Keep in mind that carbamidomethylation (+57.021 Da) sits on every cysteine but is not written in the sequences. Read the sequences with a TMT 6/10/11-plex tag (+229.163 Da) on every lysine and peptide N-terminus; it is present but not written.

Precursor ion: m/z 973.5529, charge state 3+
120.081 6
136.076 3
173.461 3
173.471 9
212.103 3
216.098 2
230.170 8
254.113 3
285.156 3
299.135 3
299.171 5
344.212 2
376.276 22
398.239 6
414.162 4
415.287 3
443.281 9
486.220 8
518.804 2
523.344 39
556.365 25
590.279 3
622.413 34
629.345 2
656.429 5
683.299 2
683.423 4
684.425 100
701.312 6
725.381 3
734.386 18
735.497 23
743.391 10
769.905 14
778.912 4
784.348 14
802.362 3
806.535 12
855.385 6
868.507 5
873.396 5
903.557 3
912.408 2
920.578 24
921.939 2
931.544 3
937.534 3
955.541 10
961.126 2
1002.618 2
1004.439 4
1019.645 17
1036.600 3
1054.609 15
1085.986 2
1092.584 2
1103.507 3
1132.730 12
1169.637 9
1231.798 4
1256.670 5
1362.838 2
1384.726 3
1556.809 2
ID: NVLQPSSVDSQTAMVLVNAIVFK (99%)
Chemical formula: C125[13C]8H222N30[15N]2O38S; Theoretical neutral mass: 2917.6353 Da; Matched intensity: 75%; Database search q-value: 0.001; Protein match: Ovalbumin (SERPINB14, P01012); Species: Gallus gallus; Residues the ladder does not order: P5-S6, T12-A13
Interpreted peaks: 684.425 = b4, 523.344 = y2, 622.413 = y3, 556.365 = b3, 920.578 = y6, 735.497 = y4, 376.276 = y1, 1019.645 = y7, 1054.609 = b8, 806.535 = y5, 1132.730 = y8, 955.541 = b7, 1169.637 = b9, 443.281 = b2, 486.220 = int. PSSVD, 230.170 = tag ion, 398.239 = int. LVNA, 120.081 = imm. F, 1256.670 = b10, 868.507 = b6, 656.429 = a4, 299.171 = int. NAI, 1231.798 = y9, 1384.726 = b11, 285.156 = int. VNA, 937.534 = b7-H2O, 1036.600 = b8-H2O, 903.557 = y6-NH3, 415.287 = a2, 344.212 = b1, 1556.809 = b13, 216.098 = int. SQ, 1362.838 = y10, 1002.618 = y7-NH3

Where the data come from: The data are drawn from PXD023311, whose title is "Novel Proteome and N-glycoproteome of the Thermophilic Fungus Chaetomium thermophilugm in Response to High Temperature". Organism(s): Thermochaetoides thermophila. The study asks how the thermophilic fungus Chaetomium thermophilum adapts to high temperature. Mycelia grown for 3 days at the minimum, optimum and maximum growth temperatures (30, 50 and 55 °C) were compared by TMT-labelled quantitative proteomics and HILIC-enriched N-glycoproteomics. Recorded for this sample: strain: CGMCC 3.17990; material: mycelium; medium: CCM medium; time: 3 days growth; temperature: 30, 50 and 55 °C mixed in one TMT set; fraction: 1. Digestion enzyme: trypsin. The instrument in this experiment was Q Exactive Plus; ions were fragmented by HCD.